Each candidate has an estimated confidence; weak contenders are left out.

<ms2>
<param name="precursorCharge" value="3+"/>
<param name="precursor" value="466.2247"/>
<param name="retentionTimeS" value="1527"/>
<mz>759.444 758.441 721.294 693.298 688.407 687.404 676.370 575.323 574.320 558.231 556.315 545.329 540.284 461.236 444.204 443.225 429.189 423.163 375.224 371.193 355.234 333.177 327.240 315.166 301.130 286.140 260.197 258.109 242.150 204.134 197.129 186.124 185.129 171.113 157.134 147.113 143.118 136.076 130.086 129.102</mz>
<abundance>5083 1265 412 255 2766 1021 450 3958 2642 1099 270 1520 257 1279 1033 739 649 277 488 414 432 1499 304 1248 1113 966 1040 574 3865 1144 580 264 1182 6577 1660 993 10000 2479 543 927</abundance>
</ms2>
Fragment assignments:
147.113,y1
260.197,y2
375.224,y3
545.329,y5
676.370,y6
301.130,b2
429.189,b3
558.231,b4
721.294,b5
129.102,y1-H2O
130.086,y1-NH3
693.298,a5
136.076,imm Y
Hits:
1. YHQEYMGLDLK, probability 0.99
Molecular formula: C63H93N15O19S
Monoisotopic mass: 1395.6493 Da
Matched intensity: 19%
Backbone bonds with an ion: 8 of 10
Observed mass: 1395.652 Da
Stretches of unproven order: Y1-H2, G7-L8
Looks chimeric with: GLALLQEGK/2 at m/z 464.78, with b2 171.113, y2 204.134, b3 242.150, y3 333.177, b4 355.234, y4 461.236, y5 574.320, y6 687.404, y7 758.441

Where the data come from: Digestion enzyme: trypsin. Data acquired on Q Exactive.